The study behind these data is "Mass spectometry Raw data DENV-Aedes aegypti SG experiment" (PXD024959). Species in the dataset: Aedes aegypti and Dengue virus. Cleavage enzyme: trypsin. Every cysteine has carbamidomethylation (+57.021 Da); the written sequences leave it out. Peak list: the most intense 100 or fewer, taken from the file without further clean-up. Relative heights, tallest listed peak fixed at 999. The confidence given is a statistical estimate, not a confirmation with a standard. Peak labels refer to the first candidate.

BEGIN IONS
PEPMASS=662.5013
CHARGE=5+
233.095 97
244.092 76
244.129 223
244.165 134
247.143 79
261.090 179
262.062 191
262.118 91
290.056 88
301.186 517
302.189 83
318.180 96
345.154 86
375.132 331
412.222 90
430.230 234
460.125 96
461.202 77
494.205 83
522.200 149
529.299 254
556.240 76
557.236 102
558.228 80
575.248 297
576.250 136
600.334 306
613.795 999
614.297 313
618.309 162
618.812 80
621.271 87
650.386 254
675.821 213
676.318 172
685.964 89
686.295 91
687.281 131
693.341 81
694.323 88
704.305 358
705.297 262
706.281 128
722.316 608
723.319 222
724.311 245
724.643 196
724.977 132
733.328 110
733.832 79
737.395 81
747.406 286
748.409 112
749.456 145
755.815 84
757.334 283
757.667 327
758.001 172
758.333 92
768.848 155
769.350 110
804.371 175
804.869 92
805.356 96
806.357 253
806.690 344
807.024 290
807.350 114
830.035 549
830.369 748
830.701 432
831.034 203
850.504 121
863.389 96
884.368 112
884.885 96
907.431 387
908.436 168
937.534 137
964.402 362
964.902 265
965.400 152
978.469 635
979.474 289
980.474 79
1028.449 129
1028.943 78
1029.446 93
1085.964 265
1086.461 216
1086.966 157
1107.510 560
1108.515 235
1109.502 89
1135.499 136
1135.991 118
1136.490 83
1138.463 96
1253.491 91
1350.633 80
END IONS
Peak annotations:
mz,ion
244.165,y2+ +PK
301.186,y3+ +G
430.230,y4+ +E
529.299,y5+ +V
600.334,y6+ +A
747.406,y7+ +F
907.431,y8+ +C
978.469,y9+ +A
1107.510,y10+ +E
618.309,y11++ +K
1350.633,y12+ +D
675.821,y12++
733.328,y13++ +D
768.848,y14++ +A
804.371,y15++ +A
964.402,y17++ +CC
1028.449,y18++ +K
685.964,y18+++
1085.964,y19++ +D
724.311,y19+++
1135.499,y20++ +V
757.334,y20+++
806.357,y21+++ +F
830.035,y22+++ +A
461.202,b4+
575.248,b5+ +N
722.316,b6+ +F
412.222,y4-H2O+
557.236,b5-H2O+
558.228,b5-NH3+
704.305,b6-H2O+
694.323,a6+
233.095,internal-ME-CO
244.092,internal-EN
244.129,internal-DK
247.143,internal-FV
261.090,internal-ME
262.118,internal-NF
318.180,internal-FVA
375.132,internal-MEN
522.200,internal-MENF
302.189,y3+ isotope
576.250,b5+ isotope
618.812,y11++ isotope
676.318,y12++ isotope
686.295,y18+++ isotope
723.319,b6+ isotope
724.643,y19+++ isotope
724.977,y19+++ 2nd isotope
733.832,y13++ isotope
748.409,y7+ isotope
757.667,y20+++ isotope
758.001,y20+++ 2nd isotope
758.333,y20+++ 3rd isotope
769.350,y14++ isotope
804.869,y15++ isotope
806.690,y21+++ isotope
807.024,y21+++ 2nd isotope
830.369,y22+++ isotope
830.701,y22+++ 2nd isotope
831.034,y22+++ 3rd isotope
908.436,y8+ isotope
964.902,y17++ isotope
965.400,y17++ 2nd isotope
979.474,y9+ isotope
980.474,y9+ 2nd isotope
1028.943,y18++ isotope
1029.446,y18++ 2nd isotope
1086.461,y19++ isotope
1086.966,y19++ 2nd isotope
1108.515,y10+ isotope
1135.991,y20++ isotope
1136.490,y20++ 2nd isotope
ID: TVMENFVAFVDKCCAADDKEACFAVEGPK
Reliability: very strong, 99%
Elemental formula: C142H218N36O47S4 | Intensity explained: 79% | Species: Bos taurus | Neutral mass: 3307.470 Da | Residues whose order the peaks leave open: T1-E4, P28-K29